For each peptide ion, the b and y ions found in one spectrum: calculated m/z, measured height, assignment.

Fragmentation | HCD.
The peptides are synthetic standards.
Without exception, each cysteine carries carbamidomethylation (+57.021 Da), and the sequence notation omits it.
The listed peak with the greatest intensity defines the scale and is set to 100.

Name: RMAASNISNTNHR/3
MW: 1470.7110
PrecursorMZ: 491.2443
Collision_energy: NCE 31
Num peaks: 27
175.119 10 y1
213.614 1 y3^2
215.615 1 b4^2
259.131 1 b5^2
264.138 3 y4^2
312.178 3 y2
316.153 2 b6^2
321.159 3 y5^2
359.186 4 b3
364.675 9 y6^2
372.695 3 b7^2
416.211 4 b8^2
421.217 5 y7^2
426.221 8 y3
430.223 11 b4
473.232 1 b9^2
517.255 12 b5
521.755 1 y9^2
527.268 15 y4
631.298 100 b6
641.311 33 y5
658.312 1 y12^2
728.343 62 y6
744.382 11 b7
831.414 3 b8
841.427 4 y7
945.457 1 b9

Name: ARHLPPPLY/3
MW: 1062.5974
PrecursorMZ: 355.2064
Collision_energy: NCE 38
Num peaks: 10
182.081 34 y1
183.106 2 b3^2
228.146 6 b2
239.648 19 b4^2
288.174 54 b5^2
336.701 16 b6^2
365.204 28 b3
478.288 100 b4
575.341 9 b5
672.394 1 b6

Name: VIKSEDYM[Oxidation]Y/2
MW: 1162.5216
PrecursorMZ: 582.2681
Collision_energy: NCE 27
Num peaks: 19
182.081 100 y1
213.160 58 b2
329.117 72 y2
336.682 4 b6^2
341.255 5 b3
418.213 25 b7^2
428.287 7 b4
491.731 26 b8^2
492.180 10 y3
532.734 1 y8^2
557.329 10 b5
607.207 3 y4
672.356 36 b6
736.249 1 y5
823.281 6 y6
835.420 80 b7
951.376 87 y7
982.455 31 b8
1064.460 15 y8

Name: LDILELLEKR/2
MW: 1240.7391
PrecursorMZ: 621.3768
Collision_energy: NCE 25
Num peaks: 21
175.119 14 y1
229.118 22 b2
303.214 44 y2
342.202 53 b3
394.237 3 y6^2
432.257 21 y3
450.779 24 y7^2
455.286 12 b4
507.321 100 y8^2
545.341 30 y4
564.835 30 y9^2
584.329 23 b5
658.425 47 y5
697.413 15 b6
787.467 72 y6
810.497 6 b7
900.551 47 y7
939.540 10 b8
1013.635 13 y8
1067.635 1 b9
1128.662 5 y9

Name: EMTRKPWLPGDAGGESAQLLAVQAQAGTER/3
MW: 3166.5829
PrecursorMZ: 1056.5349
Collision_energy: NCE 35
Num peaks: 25
175.119 19 y1
462.231 11 y4
518.239 15 b4
533.268 24 y5
646.334 22 b5
656.329 8 b11^2
661.326 18 y6
732.363 41 y7
813.391 8 b15^2
856.907 12 b16^2
860.422 60 y8
892.425 6 b17^2
929.466 18 b7
956.455 33 b18^2
959.490 54 y9
1012.997 12 b19^2
1030.528 100 y10
1042.550 57 b8
1069.539 8 b20^2
1143.612 69 y11
1256.696 40 y12
1311.651 16 b11
1384.754 22 y13
1455.791 11 y14
1542.823 12 y15

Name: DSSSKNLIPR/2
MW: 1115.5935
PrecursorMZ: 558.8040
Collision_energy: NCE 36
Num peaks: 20
175.119 21 y1
203.066 14 b2
272.172 66 y2
290.098 3 b3
370.742 12 y6^2
377.130 1 b4
385.256 27 y3
414.259 9 y7^2
457.775 13 y8^2
498.340 40 y4
501.291 28 y9^2
505.225 1 b5
612.383 100 y5
619.268 6 b6
732.352 9 b7
740.478 30 y6
827.510 33 y7
845.436 1 b8
914.542 22 y8
1001.574 1 y9

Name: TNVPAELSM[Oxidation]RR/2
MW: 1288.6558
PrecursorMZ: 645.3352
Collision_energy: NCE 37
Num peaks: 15
175.119 17 y1
216.098 100 b2
315.166 9 b3
331.220 3 y2
339.689 1 y5^2
404.211 1 y6^2
412.219 1 b4
483.256 1 b5
488.256 15 y8^2
537.790 4 y9^2
612.299 1 b6
678.372 1 y5
725.383 1 b7
878.451 1 y7
975.504 8 y8

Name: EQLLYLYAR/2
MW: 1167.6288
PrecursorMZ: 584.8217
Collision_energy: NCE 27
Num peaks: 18
175.119 7 y1
246.156 12 y2
258.108 45 b2
343.187 2 y5^2
371.193 23 b3
399.729 2 y6^2
409.219 35 y3
456.271 3 y7^2
484.277 3 b4
520.300 1 y8^2
522.303 59 y4
647.340 1 b5
685.367 100 y5
760.424 1 b6
798.451 46 y6
911.535 40 y7
923.487 1 b7
1039.594 1 y8

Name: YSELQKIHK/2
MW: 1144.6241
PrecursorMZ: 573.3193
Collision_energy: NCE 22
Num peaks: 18
147.113 75 y1
251.103 39 b2
284.172 60 y2
380.145 40 b3
397.256 29 y3
448.272 83 y7^2
491.788 100 y8^2
493.229 19 b4
500.267 65 b8^2
525.351 35 y4
621.288 23 b5
653.409 55 y5
749.383 14 b6
766.493 53 y6
862.467 68 b7
895.536 49 y7
982.568 18 y8
999.526 96 b8

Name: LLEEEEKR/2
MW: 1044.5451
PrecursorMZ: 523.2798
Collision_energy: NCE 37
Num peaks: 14
175.119 22 y1
227.175 21 b2
281.153 1 y4^2
303.214 25 y2
345.674 2 y5^2
356.218 2 b3
410.196 6 y6^2
432.257 10 y3
466.738 13 y7^2
485.261 1 b4
561.299 19 y4
690.342 40 y5
819.384 100 y6
932.468 25 y7

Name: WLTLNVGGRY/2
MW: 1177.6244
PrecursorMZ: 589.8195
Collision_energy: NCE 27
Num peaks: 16
182.081 1 y1
300.171 23 b2
395.204 2 y3
401.218 11 b3
440.238 1 y8^2
452.225 23 y4
496.780 1 y9^2
499.283 1 b9^2
514.302 1 b4
551.294 10 y5
628.345 1 b5
665.337 28 y6
727.414 2 b6
778.421 22 y7
879.468 100 y8
992.552 15 y9

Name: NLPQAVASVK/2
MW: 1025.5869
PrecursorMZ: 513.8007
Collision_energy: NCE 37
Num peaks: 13
147.113 24 y1
228.134 18 b2
246.181 8 y2
252.163 1 y5^2
325.187 5 b3
333.213 17 y3
400.237 71 y8^2
404.250 33 y4
503.319 23 y5
524.283 1 b5
574.356 64 y6
702.414 34 y7
799.467 100 y8

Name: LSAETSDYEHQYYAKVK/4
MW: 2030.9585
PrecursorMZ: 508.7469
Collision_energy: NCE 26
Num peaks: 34
147.113 4 y1
201.123 38 b2
246.181 3 y2
272.160 2 b3
346.191 2 y8^3
374.276 2 y3
386.224 1 y6^2
401.203 5 b4
443.559 8 y10^3
445.313 7 y4
450.253 2 y7^2
481.902 3 y11^3
502.251 6 b5
510.912 8 y12^3
518.782 11 y8^2
544.595 16 y13^3
583.304 11 y9^2
587.609 8 y14^3
608.377 5 y5
611.288 16 y15^3
629.292 1 b16^3
631.270 1 b11^2
640.299 22 y16^3
664.835 27 y10^2
704.310 4 b7
712.802 2 b12^2
722.349 34 y11^2
765.865 49 y12^2
771.440 2 y6
816.389 100 y13^2
880.910 39 y14^2
899.499 2 y7
916.429 2 y15^2
1036.557 1 y8